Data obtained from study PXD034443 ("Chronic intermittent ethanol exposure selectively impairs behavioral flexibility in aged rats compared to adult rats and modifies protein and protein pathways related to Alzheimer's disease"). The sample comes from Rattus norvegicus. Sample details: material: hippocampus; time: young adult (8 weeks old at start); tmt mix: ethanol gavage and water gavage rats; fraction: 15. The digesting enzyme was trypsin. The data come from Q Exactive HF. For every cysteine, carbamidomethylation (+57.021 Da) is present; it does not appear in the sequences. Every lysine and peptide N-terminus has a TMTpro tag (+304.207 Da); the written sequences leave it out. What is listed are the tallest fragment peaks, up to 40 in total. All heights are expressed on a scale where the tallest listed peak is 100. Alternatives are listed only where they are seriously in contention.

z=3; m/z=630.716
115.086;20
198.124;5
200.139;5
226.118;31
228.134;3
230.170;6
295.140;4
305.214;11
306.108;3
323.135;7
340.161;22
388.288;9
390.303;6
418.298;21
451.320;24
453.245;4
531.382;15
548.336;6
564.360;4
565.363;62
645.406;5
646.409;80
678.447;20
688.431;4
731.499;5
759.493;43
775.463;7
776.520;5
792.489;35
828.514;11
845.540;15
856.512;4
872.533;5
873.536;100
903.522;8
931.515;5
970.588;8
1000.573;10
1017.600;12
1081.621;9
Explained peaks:
873.536	b5
646.409	b3
565.363	y2
759.493	b4
792.489	y4
226.118	internal-PQ
451.320	y1
340.161	internal-NPQ
418.298	b1
678.447	y3
531.382	b2
845.540	a5
1017.600	y6
305.214	tag ion
1000.573	y6-NH3
1081.621	b7-NH3
970.588	b6
903.522	y5-NH3
775.463	y4-NH3
390.303	a1
548.336	y2-NH3
198.124	internal-PQ-CO
200.139	internal-LN-CO
731.499	a4
453.245	internal-LNPQ
856.512	b5-NH3
228.134	internal-LN
Shortlist:
1. LLDLNPQNINK: 99%
Modifications: only the fixed ones
Formula: C72[13C]14H146N18[15N]4O24
Theoretical neutral mass: 1889.1231 Da
Explained intensity: 87%
Bond coverage: 10 of 10
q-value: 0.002
From protein: AP-2 complex subunit beta (Ap2b1, P62944)
Position in protein: 196-206
Measured neutral mass: 1889.126 Da
Residues the ladder does not order: none